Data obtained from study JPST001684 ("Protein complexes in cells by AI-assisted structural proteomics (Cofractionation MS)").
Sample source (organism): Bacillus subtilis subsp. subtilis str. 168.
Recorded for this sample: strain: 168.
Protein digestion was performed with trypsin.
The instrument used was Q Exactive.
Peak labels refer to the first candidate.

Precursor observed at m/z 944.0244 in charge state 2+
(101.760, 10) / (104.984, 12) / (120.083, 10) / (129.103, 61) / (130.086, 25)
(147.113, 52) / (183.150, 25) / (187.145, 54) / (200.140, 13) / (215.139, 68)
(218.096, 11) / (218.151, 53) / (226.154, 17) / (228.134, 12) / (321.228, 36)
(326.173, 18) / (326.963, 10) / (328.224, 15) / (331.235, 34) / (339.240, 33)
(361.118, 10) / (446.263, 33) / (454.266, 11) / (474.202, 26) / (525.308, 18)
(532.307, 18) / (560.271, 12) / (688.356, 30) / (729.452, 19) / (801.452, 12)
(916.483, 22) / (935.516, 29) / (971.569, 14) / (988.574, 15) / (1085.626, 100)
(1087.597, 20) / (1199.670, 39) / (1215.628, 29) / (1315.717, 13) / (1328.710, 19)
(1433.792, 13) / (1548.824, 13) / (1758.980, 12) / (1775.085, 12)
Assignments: y(1) +K 147.113, y(2) +A 218.151, y(3) +I 331.235, y(4) +D 446.263, y(7) +GII 729.452, y(9) +IE 971.569, y(13) 1433.792, y(14) +D 1548.824, y(16) +PI 1758.980, b(2) +KP 226.154, b(3) +I 339.240, b(4) +D 454.266, b(5) +A 525.308, b(7) +YL 801.452, b(8) +D 916.483, b(11) +IEG 1215.628, b(12) +I 1328.710, y(1)-H2O 129.103, y(1)-NH3 130.086, y(2)-H2O 200.140, b(3)-H2O 321.228, precursor-NH3 2+ 935.516, int PID 326.173, int PIDAY 560.271
Top candidate: KPIDAYLDIEGIIDIAK
Posterior probability: 99%
Modified residues: none
Calculated monoisotopic mass: 1886.0401 Da
Share of listed intensity explained: 54%
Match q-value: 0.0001
Species: Bacillus subtilis
Precursor neutral mass: 1886.034 Da